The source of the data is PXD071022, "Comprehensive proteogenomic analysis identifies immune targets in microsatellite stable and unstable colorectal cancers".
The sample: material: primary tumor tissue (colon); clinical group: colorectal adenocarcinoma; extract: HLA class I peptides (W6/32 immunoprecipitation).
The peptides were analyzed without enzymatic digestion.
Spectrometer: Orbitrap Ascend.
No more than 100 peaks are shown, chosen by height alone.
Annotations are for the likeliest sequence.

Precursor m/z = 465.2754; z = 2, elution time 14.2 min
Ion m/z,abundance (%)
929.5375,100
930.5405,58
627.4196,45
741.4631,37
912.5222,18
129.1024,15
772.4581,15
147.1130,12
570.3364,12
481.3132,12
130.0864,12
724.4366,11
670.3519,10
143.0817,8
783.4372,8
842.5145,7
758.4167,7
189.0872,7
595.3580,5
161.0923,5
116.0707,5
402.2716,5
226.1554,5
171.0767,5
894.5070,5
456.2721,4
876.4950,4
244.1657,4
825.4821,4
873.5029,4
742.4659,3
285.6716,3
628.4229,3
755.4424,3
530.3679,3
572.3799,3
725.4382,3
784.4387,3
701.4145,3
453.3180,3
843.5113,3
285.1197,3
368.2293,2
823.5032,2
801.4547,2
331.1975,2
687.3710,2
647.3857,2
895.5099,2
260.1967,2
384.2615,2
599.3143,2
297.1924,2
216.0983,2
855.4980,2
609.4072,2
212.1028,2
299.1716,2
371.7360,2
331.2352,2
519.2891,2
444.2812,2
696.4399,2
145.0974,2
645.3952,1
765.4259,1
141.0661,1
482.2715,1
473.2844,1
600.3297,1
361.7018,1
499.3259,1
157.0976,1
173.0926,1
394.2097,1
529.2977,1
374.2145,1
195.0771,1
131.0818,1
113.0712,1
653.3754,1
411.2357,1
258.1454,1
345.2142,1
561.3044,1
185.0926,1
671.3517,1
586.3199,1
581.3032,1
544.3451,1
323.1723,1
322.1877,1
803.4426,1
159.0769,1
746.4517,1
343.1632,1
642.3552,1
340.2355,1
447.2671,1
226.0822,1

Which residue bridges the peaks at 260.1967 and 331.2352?
The match is alanine (A): gap 71.0385, residue mass 71.0371.

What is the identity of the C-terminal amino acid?
K, lysine.

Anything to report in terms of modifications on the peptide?
No reportable modification.

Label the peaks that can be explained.
129.1024 is y1-H2O | 130.0864 is y1-NH3 | 147.1130 is y1 | 161.0923 is a2 | 171.0767 is b2-H2O | 189.0872 is b2 | 260.1967 is y2 | 285.1197 is b3-H2O | 297.1924 is internal PKA | 331.2352 is y3 | 368.2293 is internal PKAA | 384.2615 is y4-H2O | 402.2716 is y4 | 411.2357 is internal NPKA | 456.2721 is precursor-H2O²⁺ | 481.3132 is internal PKAAL | 530.3679 is y5 | 581.3032 is b6-H2O | 599.3143 is b6 | 627.4196 is y6 | 628.4229 is y6 iso1 | 642.3552 is a7 | 670.3519 is b7 | 671.3517 is b7 iso1 | 724.4366 is y7-NH3 | 725.4382 is y7-NH3 iso1 | 741.4631 is y7 | 742.4659 is y7 iso1 | 755.4424 is a8 | 765.4259 is b8-H2O | 783.4372 is b8 | 784.4387 is b8 iso1 | 825.4821 is y8-NH3 | 842.5145 is y8 | 843.5113 is y8 iso1 | 929.5375 is precursor | 930.5405 is precursor iso1

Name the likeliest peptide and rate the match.
STNPKAALK
Assignment confidence: firm, 99%
Looks chimeric with: GTAEKLSPK (2+), giving 159.0769 is b2 | 244.1657 is y2 | 331.1975 is y3 | 444.2812 is y4 | 572.3799 is y5 | 687.3710 is b7 | 772.4581 is y7 | 873.5029 is y8